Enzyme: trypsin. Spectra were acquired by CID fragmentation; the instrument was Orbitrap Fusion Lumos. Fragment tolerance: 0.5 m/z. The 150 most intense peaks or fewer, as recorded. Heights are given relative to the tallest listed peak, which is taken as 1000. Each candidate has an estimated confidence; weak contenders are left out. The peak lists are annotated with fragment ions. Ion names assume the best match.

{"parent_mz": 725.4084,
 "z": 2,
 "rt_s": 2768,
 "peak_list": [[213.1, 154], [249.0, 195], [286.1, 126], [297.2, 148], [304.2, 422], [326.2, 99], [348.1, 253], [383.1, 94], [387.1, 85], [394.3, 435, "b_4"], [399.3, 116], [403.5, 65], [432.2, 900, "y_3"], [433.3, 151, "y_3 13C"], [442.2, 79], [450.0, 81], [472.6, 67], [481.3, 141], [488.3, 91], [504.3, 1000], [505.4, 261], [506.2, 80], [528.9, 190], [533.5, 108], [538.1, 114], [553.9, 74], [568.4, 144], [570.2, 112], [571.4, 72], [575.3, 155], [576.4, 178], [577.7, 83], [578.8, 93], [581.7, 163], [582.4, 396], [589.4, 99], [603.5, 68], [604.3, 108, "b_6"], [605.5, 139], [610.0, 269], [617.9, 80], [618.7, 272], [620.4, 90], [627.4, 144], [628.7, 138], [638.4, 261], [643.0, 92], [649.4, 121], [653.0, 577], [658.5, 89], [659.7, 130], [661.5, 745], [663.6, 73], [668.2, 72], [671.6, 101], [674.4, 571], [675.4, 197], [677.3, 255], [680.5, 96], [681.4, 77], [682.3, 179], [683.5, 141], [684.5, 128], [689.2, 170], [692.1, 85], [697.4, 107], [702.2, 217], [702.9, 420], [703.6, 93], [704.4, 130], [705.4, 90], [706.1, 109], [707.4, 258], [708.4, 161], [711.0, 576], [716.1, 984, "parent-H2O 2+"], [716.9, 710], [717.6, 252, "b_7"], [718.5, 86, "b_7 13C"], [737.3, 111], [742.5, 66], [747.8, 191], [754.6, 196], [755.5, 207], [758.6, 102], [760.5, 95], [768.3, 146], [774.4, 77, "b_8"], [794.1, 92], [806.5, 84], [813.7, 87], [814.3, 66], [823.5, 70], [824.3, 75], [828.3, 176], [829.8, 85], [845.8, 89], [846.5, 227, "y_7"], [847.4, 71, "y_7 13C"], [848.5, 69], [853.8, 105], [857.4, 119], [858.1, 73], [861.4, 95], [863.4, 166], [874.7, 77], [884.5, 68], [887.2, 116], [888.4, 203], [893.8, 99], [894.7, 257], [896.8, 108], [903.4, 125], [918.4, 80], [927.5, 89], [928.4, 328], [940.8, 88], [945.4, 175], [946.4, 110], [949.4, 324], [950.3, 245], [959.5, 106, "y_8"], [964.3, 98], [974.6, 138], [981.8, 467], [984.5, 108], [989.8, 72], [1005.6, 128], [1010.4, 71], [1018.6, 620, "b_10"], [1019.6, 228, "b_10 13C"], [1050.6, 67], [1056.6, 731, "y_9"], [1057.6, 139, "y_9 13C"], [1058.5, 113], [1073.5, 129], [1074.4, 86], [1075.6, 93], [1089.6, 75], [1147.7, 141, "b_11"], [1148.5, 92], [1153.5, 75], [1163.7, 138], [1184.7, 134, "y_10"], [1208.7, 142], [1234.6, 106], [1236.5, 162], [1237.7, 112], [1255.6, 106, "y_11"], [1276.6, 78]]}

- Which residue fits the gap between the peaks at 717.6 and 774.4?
  Gap of 56.8 observed, consistent with residue mass 57.0 for glycine (G).

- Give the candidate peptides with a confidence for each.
  PPAKPILGEDERK
Reliability: 99%

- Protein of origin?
  Aminotransferase DegT (H641_03652, U1EZV5), residues 7 to 19 (shared; other genes: 1).

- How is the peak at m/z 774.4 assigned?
  The signal at m/z 774.4 corresponds to b_8, namely the first 8 residues (PPAKPILG), charge 1+.

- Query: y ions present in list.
  y3, y7, y8, y9, y10 and y11.

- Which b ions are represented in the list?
  b4, b6, b7, b8, b10 and b11.